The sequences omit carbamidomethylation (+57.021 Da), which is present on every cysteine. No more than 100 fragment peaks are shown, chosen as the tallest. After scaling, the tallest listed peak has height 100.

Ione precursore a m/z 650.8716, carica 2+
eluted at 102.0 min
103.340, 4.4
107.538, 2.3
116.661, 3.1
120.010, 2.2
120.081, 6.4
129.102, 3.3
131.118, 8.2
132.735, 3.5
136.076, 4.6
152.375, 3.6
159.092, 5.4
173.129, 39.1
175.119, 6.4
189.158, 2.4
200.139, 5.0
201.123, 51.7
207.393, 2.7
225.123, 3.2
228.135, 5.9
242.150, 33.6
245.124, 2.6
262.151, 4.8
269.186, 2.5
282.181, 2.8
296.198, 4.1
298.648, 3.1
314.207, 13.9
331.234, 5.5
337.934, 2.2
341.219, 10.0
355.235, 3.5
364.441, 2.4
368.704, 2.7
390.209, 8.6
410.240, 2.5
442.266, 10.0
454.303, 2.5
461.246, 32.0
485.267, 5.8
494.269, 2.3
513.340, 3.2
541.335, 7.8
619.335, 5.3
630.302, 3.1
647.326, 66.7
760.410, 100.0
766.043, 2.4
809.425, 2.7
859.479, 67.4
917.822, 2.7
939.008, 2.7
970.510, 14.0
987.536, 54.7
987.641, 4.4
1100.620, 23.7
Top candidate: SLLQVLWAQSR, very high, 99%
Formula: C59H97N17O16; Calculated monoisotopic mass: 1299.7299 Da; Mass error: -1.0 ppm; Intensity explained: 86%; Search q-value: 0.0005; Protein's organism: Stylophora pistillata; Measured neutral mass: 1299.729 Da; Residues the ladder does not order: S1-L2
Interpreted peaks: 159.092 (imm W) | 173.129 (a2) | 175.119 (y1) | 200.139 (int QV-CO) | 201.123 (b2) | 228.135 (int QV) | 242.150 (int LQ) | 245.124 (y2-NH3) | 262.151 (y2) | 296.198 (b3-H2O) | 314.207 (b3) | 341.219 (int LQV) | 355.235 (int LLQ) | 390.209 (y3) | 442.266 (b4) | 454.303 (int LLQV) | 461.246 (y4) | 485.267 (y8-H2O++) | 494.269 (y8++) | 513.340 (a5) | 541.335 (b5) | 630.302 (y5-NH3) | 647.326 (y5) | 760.410 (y6) | 859.479 (y7) | 970.510 (y8-NH3) | 987.536 (y8) | 1100.620 (y9)

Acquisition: Species: Stylophora pistillata. Recorded for this sample: material: skeleton (cleaned skeletal powder); treatment: BS3 cross-linking; extract: EDTA-soluble skeletal organic matrix. The digest was prepared with trypsin. What were the spectra measured on? Q Exactive HF.